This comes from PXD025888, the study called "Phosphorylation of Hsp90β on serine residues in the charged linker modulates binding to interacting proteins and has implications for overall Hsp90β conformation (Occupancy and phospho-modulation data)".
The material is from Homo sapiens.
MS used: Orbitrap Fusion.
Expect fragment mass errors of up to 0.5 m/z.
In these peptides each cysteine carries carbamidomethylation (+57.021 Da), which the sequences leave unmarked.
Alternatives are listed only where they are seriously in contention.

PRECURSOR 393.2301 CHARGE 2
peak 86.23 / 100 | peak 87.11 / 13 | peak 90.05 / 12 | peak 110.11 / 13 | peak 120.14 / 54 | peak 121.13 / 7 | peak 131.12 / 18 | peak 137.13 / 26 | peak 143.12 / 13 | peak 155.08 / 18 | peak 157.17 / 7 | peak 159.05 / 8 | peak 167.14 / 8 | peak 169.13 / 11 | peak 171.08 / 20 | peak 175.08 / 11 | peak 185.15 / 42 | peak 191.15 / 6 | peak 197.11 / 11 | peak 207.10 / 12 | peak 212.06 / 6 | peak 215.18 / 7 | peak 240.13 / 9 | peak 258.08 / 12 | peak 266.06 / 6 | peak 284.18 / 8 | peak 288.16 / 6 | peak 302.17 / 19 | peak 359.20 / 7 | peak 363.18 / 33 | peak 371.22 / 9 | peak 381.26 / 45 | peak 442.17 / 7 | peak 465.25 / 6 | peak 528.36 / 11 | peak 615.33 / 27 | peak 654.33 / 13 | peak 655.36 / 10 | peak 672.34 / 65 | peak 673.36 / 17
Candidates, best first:
1. LGSFPVR[Label:13C(6)15N(4)], 99%
Chemical formula: C30[13C]6H58N6[15N]4O9
Error: -1.8 ppm
Backbone bonds with an ion: 6 of 6
Protein: Nuclear pore complex protein Nup133 (NUP133, Q8WUM0)
Observed mass: 784.446 Da
Stretches of unproven order: none
Assigned peaks: 672.34 is y6 | 120.14 is F immonium | 381.26 is y3 | 185.15 is y1 | 363.18 is y3-18 | 615.33 is y5 | 171.08 is b2 | 673.36 is y6 iso1 | 143.12 is a2 | 654.33 is y6-18 | 258.08 is b3 | 528.36 is y4 | 240.13 is b3-18 | 284.18 is y2 | 167.14 is y1-18